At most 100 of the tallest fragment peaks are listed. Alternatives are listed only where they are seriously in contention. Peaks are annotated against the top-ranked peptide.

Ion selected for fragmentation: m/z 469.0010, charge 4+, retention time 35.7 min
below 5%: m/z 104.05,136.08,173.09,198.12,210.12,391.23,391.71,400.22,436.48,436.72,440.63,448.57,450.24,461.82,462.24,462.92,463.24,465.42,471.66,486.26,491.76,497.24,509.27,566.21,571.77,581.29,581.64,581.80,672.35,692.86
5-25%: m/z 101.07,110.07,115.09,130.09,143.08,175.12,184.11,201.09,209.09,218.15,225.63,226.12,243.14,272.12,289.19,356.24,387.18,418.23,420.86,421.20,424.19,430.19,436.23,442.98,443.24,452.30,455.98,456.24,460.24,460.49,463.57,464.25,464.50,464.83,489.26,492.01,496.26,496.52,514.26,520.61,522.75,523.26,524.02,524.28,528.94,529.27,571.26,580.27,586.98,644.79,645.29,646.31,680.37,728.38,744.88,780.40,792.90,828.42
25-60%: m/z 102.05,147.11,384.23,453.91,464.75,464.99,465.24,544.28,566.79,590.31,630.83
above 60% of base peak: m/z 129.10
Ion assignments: y(1) +K 147.11, y(2) +A 218.15, y(3) +A 289.19, y(5) +AE 489.26, y(6) +T 590.31, y(10)^2 509.27, y(11)^2 +D 566.79, y(12)^2 +K 630.83, y(13)^2 +V 680.37, y(13)^3 453.91, y(14)^2 +E 744.88, y(15)^2 +A 780.40, y(15)^3 520.61, y(16)^3 +A 544.28, y(17)^3 +K 586.98, b(2) +NK 243.14, b(5) +AAE 514.26, b(13)^2 692.86, b(13)^3 462.24, b(14)^2 +A 728.38, b(15)^2 +E 792.90, b(15)^3 528.94, b(16)^2 +A 828.42, y(1)-H2O 129.10, y(1)-NH3 130.09, y(4)-H2O 400.22, b(2)-NH3 226.12, b(4)-H2O^2 184.11, p-H2O^4 464.50, p-NH3^4 464.75, int(AA-CO) 115.09, int(AA) 143.08, int(TA) 173.09, int(AE) 201.09, int(AAE) 272.12, Imm-E 102.05, b(15)^3+i 529.27
Shortlist:
1) NKAAEVKDRAAETAEAAK: 0.99
Calculated monoisotopic mass: 1871.9701 Da | Error: +2.6 ppm | Matched intensity: 55% | Cleavages seen: 14 of 17 | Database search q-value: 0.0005

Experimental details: Conditions of this sample: material: tempeh; extract: SDS lysate, S-Trap tryptic peptides. The peptides come from proteins digested with trypsin. Precursors were fragmented using HCD; instrument: Orbitrap Exploris 480.